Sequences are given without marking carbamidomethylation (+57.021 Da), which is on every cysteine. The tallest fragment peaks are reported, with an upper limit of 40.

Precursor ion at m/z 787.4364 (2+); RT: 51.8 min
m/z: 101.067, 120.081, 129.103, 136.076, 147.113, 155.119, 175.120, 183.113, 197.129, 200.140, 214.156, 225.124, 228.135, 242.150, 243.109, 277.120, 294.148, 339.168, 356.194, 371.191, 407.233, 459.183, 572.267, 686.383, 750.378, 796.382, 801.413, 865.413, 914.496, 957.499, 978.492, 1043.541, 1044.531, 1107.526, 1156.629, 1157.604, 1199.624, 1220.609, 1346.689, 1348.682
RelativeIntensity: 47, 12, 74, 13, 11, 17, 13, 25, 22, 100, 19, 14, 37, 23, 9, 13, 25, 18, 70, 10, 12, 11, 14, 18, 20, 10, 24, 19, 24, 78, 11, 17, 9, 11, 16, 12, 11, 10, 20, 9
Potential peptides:
1. VKFELPAEVTEGVR	90%
Calculated mass: 1572.8512 Da | Precursor mass error: +4.5 ppm | Share of listed intensity explained: 17% | Backbone bonds with an ion: 5 of 13 | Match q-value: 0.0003 | Neutral mass: 1572.858 Da | Residues whose order the peaks leave open: V1-K2, E4-L5, P6-E8, V9-V13
Explained peaks:
immonium F 120.08
y1+ 175.12
b8+ 914.50
y9+ 957.50
y11+ 1199.62
y12+ 1346.69
Looks chimeric with: NLQLEIDTNQLM(+15.99)K, charge 2, m/z 788.41; its peaks: y1+ 147.11, b2+ 228.14, y2+ 294.15, b3+ 356.19, y3+ 407.23, y6+ 750.38, y8+ 978.49, y9+ 1107.53, y10+ 1220.61, y11+ 1348.68

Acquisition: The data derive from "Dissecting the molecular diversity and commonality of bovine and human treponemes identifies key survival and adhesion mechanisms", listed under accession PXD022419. Sample conditions: material: cell pellet. Digest: trypsin. Acquisition was done on Q Exactive.